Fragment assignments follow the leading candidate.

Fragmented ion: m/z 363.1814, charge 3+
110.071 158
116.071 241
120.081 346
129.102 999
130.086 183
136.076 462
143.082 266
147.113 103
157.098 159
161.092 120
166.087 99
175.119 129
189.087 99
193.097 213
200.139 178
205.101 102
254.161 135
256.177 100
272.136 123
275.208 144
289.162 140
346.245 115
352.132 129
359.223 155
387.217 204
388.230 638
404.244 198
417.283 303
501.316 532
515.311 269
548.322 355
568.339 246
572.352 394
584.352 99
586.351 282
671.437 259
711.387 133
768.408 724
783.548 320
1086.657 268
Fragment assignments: 129.102 -> y1-H2O | 768.408 -> y7 | 136.076 -> Imm-Y | 548.322 -> y5 | 417.283 -> y4 | 130.086 -> y1-NH3 | 275.208 -> y2 | 711.387 -> y6 | 352.132 -> internal MGY | 161.092 -> a2 | 346.245 -> y3 | 147.113 -> y1 | 189.087 -> b2
First choice: STMGYMAAKK (99%)
Bonds covered: 8 of 9
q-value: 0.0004
Order not fixed by the main ion series: S1-T2
Likely interfering peptide: RVMKALVNR, 3+, precursor 362.89. Ions: 175.119 -> y1 | 256.177 -> b2 | 289.162 -> y2 | 387.217 -> b3 | 388.230 -> y3 | 501.316 -> y4 | 515.311 -> b4 | 572.352 -> y5 | 586.351 -> b5

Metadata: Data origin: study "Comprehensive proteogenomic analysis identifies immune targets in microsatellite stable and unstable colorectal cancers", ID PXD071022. Derived from Homo sapiens. Conditions of this sample: material: primary tumor tissue (colon); clinical group: colorectal adenocarcinoma; extract: HLA class I peptides (W6/32 immunoprecipitation). These peptides were analyzed without prior protease digestion. Mass spectrometer: Orbitrap Ascend.